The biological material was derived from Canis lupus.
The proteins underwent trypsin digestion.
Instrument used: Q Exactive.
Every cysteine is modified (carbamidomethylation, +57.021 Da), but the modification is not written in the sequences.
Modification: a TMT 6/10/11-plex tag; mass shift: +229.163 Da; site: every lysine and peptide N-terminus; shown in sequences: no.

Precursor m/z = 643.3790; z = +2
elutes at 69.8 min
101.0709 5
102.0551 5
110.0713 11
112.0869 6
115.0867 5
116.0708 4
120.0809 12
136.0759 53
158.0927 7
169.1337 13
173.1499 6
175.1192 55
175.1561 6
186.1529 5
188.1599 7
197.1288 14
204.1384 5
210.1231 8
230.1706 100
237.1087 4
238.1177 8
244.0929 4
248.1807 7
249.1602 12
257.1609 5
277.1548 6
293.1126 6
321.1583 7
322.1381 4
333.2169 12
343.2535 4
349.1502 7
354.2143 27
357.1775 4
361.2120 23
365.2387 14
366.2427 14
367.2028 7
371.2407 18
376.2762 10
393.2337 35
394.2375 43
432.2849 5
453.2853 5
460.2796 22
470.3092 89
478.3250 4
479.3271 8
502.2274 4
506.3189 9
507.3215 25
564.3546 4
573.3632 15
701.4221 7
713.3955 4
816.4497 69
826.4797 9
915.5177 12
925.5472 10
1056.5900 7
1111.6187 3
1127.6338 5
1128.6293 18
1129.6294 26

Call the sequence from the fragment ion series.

A neutral mass of 1284.743 Da follows from the precursor at m/z 643.3790 with charge 2+.

y series from the C-terminal end, starting value H2O + H+ (19.018):
y1 175.1192: +156.1014 = R
y3 371.2407: +196.1215 = a gap, perhaps P + V
y4 470.3092: +99.0685 = V
y6 713.3955: +243.0863 = a gap, perhaps D + Q, or E + N, or G + W
y7 826.4797: +113.0842 = L/I
y8 925.5472: +99.0675 = V
Remainder from the last y ion to MH+: 360.20 = M with the terminal +229.16

b fragments, read from the N-terminus, starting with one proton (1.007):
b1 361.2120: +360.2047 = M with the terminal +229.16
b2 460.2796: +99.0676 = V
b3 573.3632: +113.0836 = L/I
b4 701.4221: +128.0589 = Q
b5 816.4497: +115.0276 = D
b6 915.5177: +99.0680 = V
Delta mass, final b ion to full peptide (MH+ minus water): 352.22 = residues left unassigned

The steps fix MVLQDV[196.1215 Da]R, where a mass stands for residues that they leave open. Leu and Ile weigh the same, so both are written L.

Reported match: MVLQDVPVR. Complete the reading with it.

- PV: calculated 196.121, observed 196.1215
Total: 1284.743 Da calculated, 1284.743 Da from the precursor.

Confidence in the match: 99%
Marked peaks: y1 at 175.1192 | y3 at 371.2407 | y4 at 470.3092 | y6 at 713.3955 | y7 at 826.4797 | y8 at 925.5472 | b1 at 361.2120 | b2 at 460.2796 | b3 at 573.3632 | b4 at 701.4221 | b5 at 816.4497 | b6 at 915.5177 | y1-17 at 158.0927 | y2-17 at 257.1609 | y3-17 at 354.2143 | y4-17 at 453.2853 | a1 at 333.2169 | a2 at 432.2849 | internal VP-28 at 169.1337 | internal VP at 197.1288 | internal QD at 244.0929 | internal LQD at 357.1775 | Q immonium at 101.0709 | R-17 immonium at 112.0869 | intact tag at 230.1706